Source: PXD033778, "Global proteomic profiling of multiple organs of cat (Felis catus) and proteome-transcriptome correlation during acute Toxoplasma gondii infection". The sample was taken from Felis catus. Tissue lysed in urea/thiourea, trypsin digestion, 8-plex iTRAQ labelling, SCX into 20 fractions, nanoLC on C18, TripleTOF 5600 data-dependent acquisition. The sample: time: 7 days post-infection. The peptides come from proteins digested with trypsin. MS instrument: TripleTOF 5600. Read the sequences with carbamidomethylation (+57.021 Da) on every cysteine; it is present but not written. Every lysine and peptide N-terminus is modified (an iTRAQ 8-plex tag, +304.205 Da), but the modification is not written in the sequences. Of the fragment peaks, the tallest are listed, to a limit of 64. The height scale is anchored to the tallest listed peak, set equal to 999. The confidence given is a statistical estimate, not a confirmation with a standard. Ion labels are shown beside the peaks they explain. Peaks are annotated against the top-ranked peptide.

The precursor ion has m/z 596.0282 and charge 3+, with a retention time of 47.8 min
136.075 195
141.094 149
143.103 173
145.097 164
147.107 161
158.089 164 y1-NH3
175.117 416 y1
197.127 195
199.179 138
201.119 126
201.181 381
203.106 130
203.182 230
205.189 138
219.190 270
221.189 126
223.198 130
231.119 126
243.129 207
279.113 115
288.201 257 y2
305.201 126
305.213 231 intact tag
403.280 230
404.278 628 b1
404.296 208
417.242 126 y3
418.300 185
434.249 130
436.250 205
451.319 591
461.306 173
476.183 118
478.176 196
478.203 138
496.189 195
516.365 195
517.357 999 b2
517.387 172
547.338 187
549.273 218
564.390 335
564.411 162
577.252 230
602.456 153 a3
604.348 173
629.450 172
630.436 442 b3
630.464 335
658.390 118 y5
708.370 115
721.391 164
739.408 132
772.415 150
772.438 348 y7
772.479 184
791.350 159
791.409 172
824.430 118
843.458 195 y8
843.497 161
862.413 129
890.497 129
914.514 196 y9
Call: VLILEAAGGQIELR (confidence 99%)
Chemical formula: C73[13C]7H140N21[15N]O23
Theoretical neutral mass: 1785.0667 Da
Precursor mass error: -2.2 ppm
Explained intensity: 31%
Cleavages seen: 10 of 13
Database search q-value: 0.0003
Protein match: Endonuclease (ENDOG, A0ABI8AHV6)
Precursor neutral mass: 1785.063 Da